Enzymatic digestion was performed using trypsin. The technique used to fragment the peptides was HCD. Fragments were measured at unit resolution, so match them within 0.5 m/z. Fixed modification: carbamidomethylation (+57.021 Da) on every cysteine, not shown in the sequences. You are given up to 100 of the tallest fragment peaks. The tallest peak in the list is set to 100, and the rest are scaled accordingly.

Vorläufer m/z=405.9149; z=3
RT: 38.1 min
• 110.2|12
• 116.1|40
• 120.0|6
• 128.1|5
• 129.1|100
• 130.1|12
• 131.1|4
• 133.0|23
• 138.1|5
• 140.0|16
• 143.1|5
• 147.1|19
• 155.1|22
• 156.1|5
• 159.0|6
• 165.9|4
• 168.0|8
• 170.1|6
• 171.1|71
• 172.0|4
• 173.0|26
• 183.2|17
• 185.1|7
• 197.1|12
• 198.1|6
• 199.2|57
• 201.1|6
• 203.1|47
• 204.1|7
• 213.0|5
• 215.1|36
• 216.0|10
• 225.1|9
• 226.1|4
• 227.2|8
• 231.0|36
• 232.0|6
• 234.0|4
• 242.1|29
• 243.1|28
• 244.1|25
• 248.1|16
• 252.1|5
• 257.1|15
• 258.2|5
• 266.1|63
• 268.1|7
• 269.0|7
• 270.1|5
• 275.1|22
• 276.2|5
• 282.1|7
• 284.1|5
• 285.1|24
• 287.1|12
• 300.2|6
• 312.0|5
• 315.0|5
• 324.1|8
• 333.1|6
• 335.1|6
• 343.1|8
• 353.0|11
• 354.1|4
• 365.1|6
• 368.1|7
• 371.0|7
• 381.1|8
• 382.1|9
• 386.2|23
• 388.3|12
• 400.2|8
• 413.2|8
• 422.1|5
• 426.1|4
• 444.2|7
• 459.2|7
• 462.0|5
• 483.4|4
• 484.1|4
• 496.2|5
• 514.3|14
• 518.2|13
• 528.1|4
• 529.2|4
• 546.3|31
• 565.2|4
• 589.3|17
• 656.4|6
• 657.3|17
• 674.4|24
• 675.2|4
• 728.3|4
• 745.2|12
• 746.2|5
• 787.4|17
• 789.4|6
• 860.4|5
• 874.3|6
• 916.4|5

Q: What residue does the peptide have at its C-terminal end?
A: That is lysine (K).

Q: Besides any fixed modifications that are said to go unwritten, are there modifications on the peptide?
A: Negative.

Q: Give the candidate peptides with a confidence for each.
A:
1. VVTELQSALKK [99%]

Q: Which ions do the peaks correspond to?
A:
y1-H2O 129.1
y1 147.1
a2 171.1
b2 199.2
b4(2+) 215.1
y2 275.1
b3-H2O 282.1
b3 300.2
y3 388.3
y5 546.3
y6 674.4
y6 13C 675.2
y7 787.4
y8 916.4

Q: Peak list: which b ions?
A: b2, b3 and b4.

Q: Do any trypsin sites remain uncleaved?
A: No cut occurred after K10, so the count is 1.

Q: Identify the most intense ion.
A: The m/z 129.1 peak is y1-H2O, meaning the last residue (K), charge 1+ after loss of water.

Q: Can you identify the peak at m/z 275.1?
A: Ion: y2. m/z: 275.1. Corresponds to the last 2 residues (KK), charge 1+.